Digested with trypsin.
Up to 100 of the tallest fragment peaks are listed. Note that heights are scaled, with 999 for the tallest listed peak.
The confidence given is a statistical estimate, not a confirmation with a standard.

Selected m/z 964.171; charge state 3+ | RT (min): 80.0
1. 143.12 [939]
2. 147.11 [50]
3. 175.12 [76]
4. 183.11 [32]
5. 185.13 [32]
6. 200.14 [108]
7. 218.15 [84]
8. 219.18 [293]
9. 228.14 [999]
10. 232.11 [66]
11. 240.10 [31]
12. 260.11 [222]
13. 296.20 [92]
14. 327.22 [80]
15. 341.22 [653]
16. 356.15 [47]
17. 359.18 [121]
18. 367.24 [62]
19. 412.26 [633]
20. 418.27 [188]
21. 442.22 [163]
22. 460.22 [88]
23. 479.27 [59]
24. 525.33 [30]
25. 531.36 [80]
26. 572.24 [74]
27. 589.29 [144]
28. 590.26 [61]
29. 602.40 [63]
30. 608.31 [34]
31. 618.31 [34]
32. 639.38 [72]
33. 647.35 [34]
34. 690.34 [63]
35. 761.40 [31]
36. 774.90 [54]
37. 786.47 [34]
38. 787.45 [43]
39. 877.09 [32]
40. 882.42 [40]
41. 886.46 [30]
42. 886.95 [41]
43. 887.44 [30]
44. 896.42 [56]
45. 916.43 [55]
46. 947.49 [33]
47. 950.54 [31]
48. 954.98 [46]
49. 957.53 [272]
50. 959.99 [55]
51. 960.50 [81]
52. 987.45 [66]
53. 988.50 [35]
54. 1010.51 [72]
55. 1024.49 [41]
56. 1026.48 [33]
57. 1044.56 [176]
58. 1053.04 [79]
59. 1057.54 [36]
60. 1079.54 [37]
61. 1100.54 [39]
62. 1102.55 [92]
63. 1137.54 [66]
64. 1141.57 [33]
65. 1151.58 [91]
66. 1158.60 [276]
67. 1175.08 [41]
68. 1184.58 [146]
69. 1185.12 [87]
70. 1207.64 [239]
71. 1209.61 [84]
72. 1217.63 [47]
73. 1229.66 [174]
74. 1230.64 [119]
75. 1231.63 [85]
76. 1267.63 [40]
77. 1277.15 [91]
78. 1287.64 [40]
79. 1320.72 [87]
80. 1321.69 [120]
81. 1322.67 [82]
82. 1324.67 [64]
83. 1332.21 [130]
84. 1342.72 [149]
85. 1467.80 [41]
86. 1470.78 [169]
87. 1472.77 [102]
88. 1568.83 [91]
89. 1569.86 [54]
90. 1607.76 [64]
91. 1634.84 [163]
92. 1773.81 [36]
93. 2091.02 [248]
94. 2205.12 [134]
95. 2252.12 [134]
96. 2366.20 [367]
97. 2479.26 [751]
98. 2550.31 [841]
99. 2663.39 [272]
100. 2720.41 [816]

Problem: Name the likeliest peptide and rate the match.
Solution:
- [+57.0215]-LGLALNFSVFHYEIANSPEEAISLAK (90%)

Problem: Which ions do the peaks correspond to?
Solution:
  147.11 y1
  218.15 y2
  418.27 y4
  531.36 y5
  602.40 y6
  957.53 y9
  479.27 y9++
  1044.56 y10
  1158.60 y11
  1229.66 y12
  1342.72 y13
  1634.84 y15
  886.46 y16++
  959.99 y17++
  1053.04 y19++
  2252.12 y20
  2366.20 y21
  2479.26 y22
  2550.31 y23
  2663.39 y24
  1332.21 y24++
  2720.41 y25
  228.14 b2
  341.22 b3
  412.26 b4
  525.33 b5
  639.38 b6
  786.47 b7
  774.90 b13++
  1141.57 y11-NH3
  1175.08 y21-NH3++
  1231.63 y22-NH3++
  143.12 a1
  200.14 a2
  185.13 int(LA)
  356.15 int(PEE)
  886.95 y16++ 13C
  960.50 y17++ 13C